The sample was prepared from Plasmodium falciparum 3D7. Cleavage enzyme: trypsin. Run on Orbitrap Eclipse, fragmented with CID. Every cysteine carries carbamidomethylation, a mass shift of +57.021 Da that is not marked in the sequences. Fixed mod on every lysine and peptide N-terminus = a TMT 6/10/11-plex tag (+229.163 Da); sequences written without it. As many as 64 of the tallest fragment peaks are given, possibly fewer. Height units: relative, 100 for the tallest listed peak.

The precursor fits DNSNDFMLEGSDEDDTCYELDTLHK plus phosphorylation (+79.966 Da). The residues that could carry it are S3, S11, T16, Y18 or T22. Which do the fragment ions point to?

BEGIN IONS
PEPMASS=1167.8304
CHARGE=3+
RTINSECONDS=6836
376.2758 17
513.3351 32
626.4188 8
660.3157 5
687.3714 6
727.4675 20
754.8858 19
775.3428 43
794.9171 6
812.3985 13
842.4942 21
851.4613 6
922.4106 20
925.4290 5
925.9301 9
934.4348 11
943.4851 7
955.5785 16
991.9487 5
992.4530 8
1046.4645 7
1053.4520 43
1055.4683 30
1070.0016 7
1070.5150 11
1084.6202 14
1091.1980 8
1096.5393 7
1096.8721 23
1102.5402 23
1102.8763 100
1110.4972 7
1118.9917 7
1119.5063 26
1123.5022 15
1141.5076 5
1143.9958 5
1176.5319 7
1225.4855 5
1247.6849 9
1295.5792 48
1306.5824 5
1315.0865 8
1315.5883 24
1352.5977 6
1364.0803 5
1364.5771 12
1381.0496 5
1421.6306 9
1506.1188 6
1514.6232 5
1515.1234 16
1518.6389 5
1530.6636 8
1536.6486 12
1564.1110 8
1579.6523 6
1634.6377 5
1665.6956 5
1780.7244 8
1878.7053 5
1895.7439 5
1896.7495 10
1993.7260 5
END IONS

What is seen for y10++ at 754.8858, y11++ at 812.3985 and y13++ at 934.4348 fits S11 and does not fit T16. Looking at y10++ at 754.8858, y11++ at 812.3985 and y13++ at 934.4348, the match is with S11, not with Y18. Agreement with b5+ at 775.3428, b7+ at 1053.4520 and b9+ at 1295.5792 is found for S11 but not for S3. Modification site S11, peptide DNSNDFMLEGS[Phospho]DEDDTCYELDTLHK.

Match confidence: very high
Matched peaks:
mz,ion
376.2758,y1+
513.3351,y2+
626.4188,y3+
660.3157,b4+
727.4675,y4+
754.8858,y10++
775.3428,b5+
812.3985,y11++
842.4942,y5+
922.4106,b6+
925.4290,y13-H2O++
925.9301,y13-H2O++ M+1
934.4348,y13++
955.5785,y6+
991.9487,y14++
992.4530,y14++ M+1
1053.4520,b7+
1084.6202,y7+
1247.6849,y8+
1295.5792,b9+
1315.0865,y20-H3PO4++
1315.5883,y20-H3PO4++ M+1
1352.5977,b10+
1364.0803,y20++
1364.5771,y20++ M+1
1421.6306,b11-H3PO4+
1514.6232,b24-H3PO4++
1515.1234,b24-H3PO4++ M+1
1536.6486,b12-H3PO4+
1634.6377,b12+
1665.6956,b13-H3PO4+
1780.7244,b14-H3PO4+
1878.7053,b14+
1895.7439,b15-H3PO4+
1896.7495,b15-H3PO4+ M+1
1993.7260,b15+